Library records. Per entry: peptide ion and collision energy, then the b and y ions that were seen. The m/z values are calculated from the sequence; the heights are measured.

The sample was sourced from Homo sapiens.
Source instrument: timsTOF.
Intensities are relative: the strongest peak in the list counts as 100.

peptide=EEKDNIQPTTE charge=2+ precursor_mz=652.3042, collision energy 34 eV
249.108 29 y2
350.156 40 y3
387.187 61 b3
447.209 78 y4
575.267 100 y5
616.257 73 b5
729.341 46 b6
857.400 56 b7
1045.516 71 y9

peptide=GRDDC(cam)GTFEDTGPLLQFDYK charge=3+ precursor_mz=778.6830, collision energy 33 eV
310.176 62 y2
425.203 11 y3
455.180 62 b8++
512.279 100 y8++
519.701 60 b9++
540.790 51 y9++
572.271 94 y4
577.214 57 b10++
591.314 76 y10++
604.214 43 b5
627.738 56 b11++
656.249 75 b12++
661.236 12 b6
700.330 25 y5
704.775 40 b13++
761.317 92 b14++
762.284 63 b7
786.883 21 y13++
813.414 39 y6
817.859 37 b15++
881.889 34 b16++
909.352 49 b8
926.498 68 y7
1012.936 32 b18++
1023.551 25 y8
1038.395 24 b9
1080.572 51 y9
1153.422 49 b10
1181.620 6 y10
1254.469 42 b11
1296.647 20 y11
1311.491 15 b12
1425.690 10 y12
1634.712 10 b15

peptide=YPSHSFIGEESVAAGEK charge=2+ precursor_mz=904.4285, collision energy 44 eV
333.177 82 y3
475.251 61 y5
485.214 100 b4
572.246 54 b5
661.352 57 y7
832.399 42 b7
1089.542 75 y11

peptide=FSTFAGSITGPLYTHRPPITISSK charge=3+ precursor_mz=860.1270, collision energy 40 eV
336.155 14 b3
483.224 33 b4
535.309 36 y5
554.261 29 b5
568.333 37 y10++
611.282 18 b6
618.857 29 y11++
698.314 43 b7
805.457 19 y14++
811.398 9 b8
833.967 27 y15++
842.498 23 y8
868.941 29 b16++
884.491 89 y16++
912.446 16 b9
941.033 47 y17++
969.468 21 b10
984.549 37 y18++
1013.060 100 y19++
1048.579 88 y20++
1122.113 28 y21++
1135.658 12 y10
1173.118 26 b22++
1179.604 4 b12
1216.153 20 y23++
1236.706 28 y11
1609.906 9 y14